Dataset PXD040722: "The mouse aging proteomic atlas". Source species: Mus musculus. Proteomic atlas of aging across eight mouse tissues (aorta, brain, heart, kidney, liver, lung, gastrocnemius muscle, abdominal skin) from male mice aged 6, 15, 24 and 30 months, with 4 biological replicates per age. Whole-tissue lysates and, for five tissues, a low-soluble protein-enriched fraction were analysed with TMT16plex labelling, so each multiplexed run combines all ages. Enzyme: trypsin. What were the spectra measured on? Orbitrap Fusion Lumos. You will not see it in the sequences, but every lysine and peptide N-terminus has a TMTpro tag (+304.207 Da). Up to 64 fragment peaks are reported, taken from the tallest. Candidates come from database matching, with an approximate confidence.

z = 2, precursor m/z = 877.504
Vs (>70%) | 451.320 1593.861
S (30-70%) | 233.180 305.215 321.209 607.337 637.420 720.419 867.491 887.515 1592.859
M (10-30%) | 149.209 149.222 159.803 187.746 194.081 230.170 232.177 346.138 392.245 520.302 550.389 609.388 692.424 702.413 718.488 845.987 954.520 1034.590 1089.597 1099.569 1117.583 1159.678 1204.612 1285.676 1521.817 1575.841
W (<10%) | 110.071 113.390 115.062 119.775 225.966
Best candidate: SQSLFSYSVK, probability 0.99
Modified residues: only the fixed ones; Calculated monoisotopic mass: 1752.9907 Da; Matched intensity: 52%; Backbone bonds with an ion: 9 of 9; From protein: Serum amyloid P-component (Apcs, P12246); Stretches of unproven order: none
Labelled peaks:
ion	m/z
y1	451.320
b4	720.419
cleaved tag	305.215
b3	607.337
b5	867.491
y3	637.420
y5	887.515
b8	1204.612
b1	392.245
y2	550.389
b2	520.302
b7	1117.583
b6	954.520
a4	692.424
b9-H2O	1285.676
b7-H2O	1099.569
y6	1034.590
b4-H2O	702.413